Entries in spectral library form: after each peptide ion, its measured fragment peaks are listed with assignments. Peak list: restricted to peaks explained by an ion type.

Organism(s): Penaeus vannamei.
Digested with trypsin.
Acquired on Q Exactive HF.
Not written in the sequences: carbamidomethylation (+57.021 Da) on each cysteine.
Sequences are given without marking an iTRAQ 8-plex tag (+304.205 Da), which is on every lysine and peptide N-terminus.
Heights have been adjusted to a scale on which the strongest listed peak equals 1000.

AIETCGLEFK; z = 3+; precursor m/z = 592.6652
133.043[106] immonium C(cam)
376.247[218] b1
451.315[1000] y1
489.331[169] b2
598.384[270] y2
618.370[183] b3
701.414[75] b4-H2O
709.421[53] y3-H2O
719.427[43] b4
727.429[138] y3
936.474[265] b6
Posterior probability: 99%